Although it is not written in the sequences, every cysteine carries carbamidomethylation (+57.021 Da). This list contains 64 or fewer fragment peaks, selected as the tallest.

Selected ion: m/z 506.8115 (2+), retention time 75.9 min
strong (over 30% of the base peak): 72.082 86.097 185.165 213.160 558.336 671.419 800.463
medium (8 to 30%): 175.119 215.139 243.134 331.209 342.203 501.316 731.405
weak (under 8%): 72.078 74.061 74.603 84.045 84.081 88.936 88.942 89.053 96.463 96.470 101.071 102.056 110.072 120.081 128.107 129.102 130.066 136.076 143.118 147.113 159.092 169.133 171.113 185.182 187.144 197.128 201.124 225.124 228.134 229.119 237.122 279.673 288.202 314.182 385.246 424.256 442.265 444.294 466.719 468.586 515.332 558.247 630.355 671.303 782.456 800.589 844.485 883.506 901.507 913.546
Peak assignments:
y1 +R 175.12
y3 +GV 331.21
y4 +I 444.29
y5 +G 501.32
y6 +G 558.34
y6++ 279.67
y7 +I 671.42
y8 +E 800.46
y9 +I 913.55
b2 +VI 213.16
b3 +E 342.20
y3-NH3 314.18
y8-H2O 782.46
a2 185.17
int IE-CO 215.14
int IE-H2O 225.12
int IGG 228.13
int IE 243.13
imm(V) 72.08
imm(E-H2O) 84.05
imm(L/I) 86.10
imm(E) 102.06
Candidates, best first: {"VIEIGGIGVR": "secure, 99%"}
Modified residues: none
Theoretical neutral mass: 1011.6077 Da
Error: +0.8 ppm
Explained intensity: 82%
Bond coverage: 8 of 9
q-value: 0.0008
Protein match: glucuronosyltransferase (WBGene00112128, A0A2A6CJ53)
Neutral mass: 1011.608 Da
Stretches of unproven order: G8-V9
Likely co-fragmented peptide: LGITDNLIR (2+), giving b2 171.11, y2 288.20, b4 385.25, y4 515.33, y5 630.36, y6 731.41, y7 844.49, y8 901.51

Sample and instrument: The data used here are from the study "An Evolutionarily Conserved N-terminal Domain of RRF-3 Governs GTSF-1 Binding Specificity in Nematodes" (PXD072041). Organisms in this study: Caenorhabditis briggsae and Pristionchus pacificus. Conditions of this sample: material: whole animals (gravid adults); genotype: wild type; treatment: IgG control (rabbit IgG); time: adult; extract: immunoprecipitation. enzyme=trypsin. The fragmentation method was HCD, and the measurements were made on Q Exactive Plus.